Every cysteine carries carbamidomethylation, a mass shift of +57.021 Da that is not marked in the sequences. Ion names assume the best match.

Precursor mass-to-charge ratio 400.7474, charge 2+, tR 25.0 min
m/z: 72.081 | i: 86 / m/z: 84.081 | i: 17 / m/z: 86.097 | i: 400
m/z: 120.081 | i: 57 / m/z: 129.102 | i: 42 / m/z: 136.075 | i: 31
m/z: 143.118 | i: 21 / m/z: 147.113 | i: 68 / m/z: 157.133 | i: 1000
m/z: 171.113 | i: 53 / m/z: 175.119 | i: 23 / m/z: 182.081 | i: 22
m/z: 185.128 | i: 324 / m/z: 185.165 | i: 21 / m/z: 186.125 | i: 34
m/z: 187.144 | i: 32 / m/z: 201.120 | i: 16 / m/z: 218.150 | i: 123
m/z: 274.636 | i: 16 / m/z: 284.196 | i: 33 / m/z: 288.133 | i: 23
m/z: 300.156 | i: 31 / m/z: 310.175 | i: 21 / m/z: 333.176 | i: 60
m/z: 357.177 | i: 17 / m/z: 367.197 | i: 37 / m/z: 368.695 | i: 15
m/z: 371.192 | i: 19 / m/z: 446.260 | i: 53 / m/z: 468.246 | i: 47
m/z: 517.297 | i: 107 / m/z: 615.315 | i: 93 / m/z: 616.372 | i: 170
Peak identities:
V immonium	72.081
K-NH3 immonium	84.081
L/I immonium	86.097
y1-H2O	129.102
int VA-CO	143.118
y1	147.113
a2	157.133
int VA	171.113
b2	185.128
y2	218.150
b3	284.196
int ALD	300.156
y3	333.176
int ALDA	371.192
y4	446.260
y5	517.297
y6	616.372
Candidate: AIVALDAK
ID confidence: near certain, 99%
Other contenders: -
Molecular formula: C36H65N9O11
Calculated mass: 799.4804 Da
Share of listed intensity explained: 84%
Bond coverage: 6 of 7
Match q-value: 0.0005

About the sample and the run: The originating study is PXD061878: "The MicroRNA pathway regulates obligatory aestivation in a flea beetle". The sample derives from Psylliodes chrysocephalus. Sample details: material: whole body, adult females (pool of 4). Digestion: trypsin. Instrument: Q Exactive (fragmentation by HCD).